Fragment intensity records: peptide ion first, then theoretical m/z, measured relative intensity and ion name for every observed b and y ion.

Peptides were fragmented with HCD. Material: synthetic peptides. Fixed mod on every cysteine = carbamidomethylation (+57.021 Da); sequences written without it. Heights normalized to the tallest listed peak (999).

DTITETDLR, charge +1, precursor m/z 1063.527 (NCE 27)
288.203  999 <y2>;
948.500  669 <y8>;
175.119  153 <y1>;
504.278  140 <y4>;
431.214  47 <b4>;
560.256  45 <b5>;
403.230  40 <y3>;
776.331  40 <b7>;
889.415  28 <b8>;
661.304  27 <b6>;
330.166  23 <b3>;
847.452  20 <y7>;
734.368  19 <y6>;
633.320  14 <y5>;
217.082  13 <b2>

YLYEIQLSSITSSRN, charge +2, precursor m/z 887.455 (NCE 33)
1092.564  999 <y10>;
851.422  963 <y8>;
277.155  830 <b2>;
964.506  717 <y9>;
1205.648  441 <y11>;
569.261  385 <b4>;
764.390  361 <y7>;
564.274  354 <y5>;
440.218  283 <b3>;
1334.691  262 <y12>;
1497.754  231 <y13>;
677.358  154 <y6>;
463.226  146 <y4>;
682.345  88 <b5>;
810.403  73 <b6>;
376.194  67 <y3>;
923.487  36 <b7>;
289.162  31 <y2>;
821.428  10 <b14^2>;
603.328  9 <y11^2>;
133.061  6 <y1>

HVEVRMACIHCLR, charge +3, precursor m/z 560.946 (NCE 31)
722.852  999 <y11^2>;
772.386  819 <y12^2>;
658.331  232 <y10^2>;
237.135  215 <b2>;
983.455  128 <b8>;
175.119  120 <y1>;
585.293  84 <y4>;
492.231  40 <b8^2>;
448.234  40 <y3>;
293.150  33 <y4^2>;
548.773  32 <b9^2>;
617.303  28 <b10^2>;
858.407  24 <y6>;
697.318  22 <b11^2>;
698.377  21 <y5>;
366.177  19 <b3>;
608.797  18 <y9^2>;
1060.485  18 <y8>;
929.444  18 <y7>;
288.203  17 <y2>;
311.177  17 <b5^2>;
429.707  14 <y6^2>;
412.216  13 <b7^2>;
1096.539  11 <b9>;
465.226  9 <y7^2>;
530.746  9 <y8^2>

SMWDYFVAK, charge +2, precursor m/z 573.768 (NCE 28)
928.456  999 <y7>;
742.377  370 <y6>;
627.350  150 <y5>;
219.080  141 <b2>;
317.218  75 <y3>;
218.150  68 <y2>;
464.732  62 <y7^2>;
147.113  53 <y1>;
464.287  50 <y4>;
530.252  19 <y8^2>

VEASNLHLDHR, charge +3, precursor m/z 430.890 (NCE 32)
312.178  999 <y2>;
677.348  276 <y5>;
531.776  256 <y9^2>;
540.289  176 <y4>;
175.119  170 <y1>;
229.118  167 <b2>;
496.257  127 <y8^2>;
596.297  118 <y10^2>;
751.373  102 <b7>;
339.178  102 <y5^2>;
427.205  93 <y3>;
790.432  55 <y6>;
452.741  51 <y7^2>;
395.720  49 <y6^2>;
904.475  26 <y7>;
991.507  22 <y8>;
300.155  7 <b3>;
614.314  2 <b6>;
490.246  1 <b9^2>

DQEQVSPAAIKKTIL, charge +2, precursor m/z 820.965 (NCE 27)
1041.667  999 <y10>;
244.093  938 <b2>;
501.194  889 <b4>;
954.635  828 <y9>;
373.135  637 <b3>;
600.262  631 <b5>;
755.417  566 <b14^2>;
602.424  443 <y5>;
698.875  397 <b13^2>;
1140.735  321 <y11>;
699.422  298 <y13^2>;
687.294  260 <b6>;
474.329  226 <y4>;
763.451  225 <y14^2>;
1039.505  172 <b10>;
786.545  119 <y7>;
715.508  112 <y6>;
926.421  103 <b9>;
634.900  85 <y12^2>;
1268.794  83 <y12>;
1397.836  83 <y13>;
1295.695  80 <b12>;
245.186  71 <y2>;
521.337  67 <y10^2>

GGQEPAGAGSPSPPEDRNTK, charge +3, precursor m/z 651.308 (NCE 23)
790.887  999 <y16^2>;
372.151  212 <b4>;
855.408  143 <y17^2>;
243.109  83 <b3>;
642.813  62 <y12^2>;
706.842  60 <y14^2>;
742.360  37 <y15^2>;
678.331  21 <y13^2>;
570.786  19 <y10^2>;
478.743  17 <y8^2>;
540.241  15 <b6>;
668.300  13 <b8>;
115.050  13 <b2>;
469.204  8 <b5>;
614.302  7 <y11^2>;
812.353  5 <b10>;
1140.564  5 <y10>;
597.263  4 <b7>;
996.438  4 <b12>;
956.480  4 <y8>;
919.437  2 <y18^2>;
518.305  2 <y4>;
859.427  2 <y7>;
259.656  2 <y4^2>;
1284.618  1 <y12>;
317.169  1 <y5^2>

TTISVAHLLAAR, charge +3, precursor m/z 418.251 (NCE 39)
543.361  999 <y5>;
430.277  971 <y4>;
175.119  706 <y1>;
751.457  698 <y7>;
680.420  491 <y6>;
340.714  457 <y6^2>;
937.558  287 <y9>;
317.193  251 <y3>;
203.103  250 <b2>;
376.232  184 <y7^2>;
850.526  121 <y8>;
246.156  103 <y2>;
469.283  75 <y9^2>

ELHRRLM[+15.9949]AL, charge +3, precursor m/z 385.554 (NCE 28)
456.763  999 <y7^2>;
476.761  978 <b7^2>;
132.102  780 <y1>;
512.279  710 <b8^2>;
513.305  364 <y8^2>;
403.243  193 <b6^2>;
203.139  164 <y2>;
388.234  116 <y6^2>;
346.701  112 <b5^2>;
243.134  36 <b2>;
463.258  28 <y4>;
350.174  13 <y3>;
619.360  12 <y5>;
536.294  10 <b4>

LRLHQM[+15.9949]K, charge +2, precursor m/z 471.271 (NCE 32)
520.335  999 <b4>;
324.701  862 <b5^2>;
648.394  713 <b5>;
147.113  393 <y1>;
398.218  289 <b6^2>;
294.148  273 <y2>;
672.350  267 <y5>;
270.192  138 <b2>;
383.277  48 <b3>;
336.679  44 <y5^2>;
795.429  41 <b6>;
260.671  29 <b4^2>

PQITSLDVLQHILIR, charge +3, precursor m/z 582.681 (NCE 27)
760.962  999 <y13^2>;
226.119  687 <b2>;
704.420  605 <y12^2>;
339.203  239 <b3>;
651.430  225 <y5>;
496.324  216 <y8^2>;
779.489  211 <y6>;
824.991  208 <y14^2>;
653.896  182 <y11^2>;
755.393  155 <b7>;
514.371  132 <y4>;
892.573  113 <y7>;
401.287  108 <y3>;
326.219  87 <y5^2>;
854.462  86 <b8>;
175.119  83 <y1>;
553.838  75 <y9^2>;
446.790  74 <y7^2>;
610.380  62 <y10^2>;
440.250  60 <b4>;
616.835  58 <b11^2>;
390.248  55 <y6^2>;
288.203  39 <y2>;
967.546  38 <b9>;
991.641  38 <y8>;
1106.668  35 <y9>;
673.377  35 <b12^2>;
527.282  23 <b5>

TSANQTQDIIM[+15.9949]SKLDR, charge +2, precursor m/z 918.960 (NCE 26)
878.476  999 <y7>;
789.401  496 <y13^2>;
824.920  428 <y14^2>;
175.119  413 <y1>;
765.392  389 <y6>;
991.560  358 <y8>;
1106.587  347 <y9>;
1234.646  343 <y10>;
1335.694  342 <y11>;
403.230  321 <y3>;
618.357  315 <y5>;
846.359  270 <b8>;
502.226  257 <b5>;
290.146  216 <y2>;
531.325  190 <y4>;
374.167  180 <b4>;
603.273  171 <b6>;
731.332  155 <b7>;
868.436  145 <y15^2>;
732.380  134 <y12^2>;
959.443  115 <b9>;
189.087  72 <b2>;
1072.527  63 <b10>

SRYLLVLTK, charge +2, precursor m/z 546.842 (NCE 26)
845.524  999 <b7>;
732.440  831 <b6>;
248.160  634 <y2>;
946.572  564 <b8>;
147.113  493 <y1>;
633.372  251 <b5>;
361.245  245 <y3>;
473.790  152 <b8^2>;
423.266  102 <b7^2>;
849.544  89 <y7>;
460.313  68 <y4>;
366.724  46 <b6^2>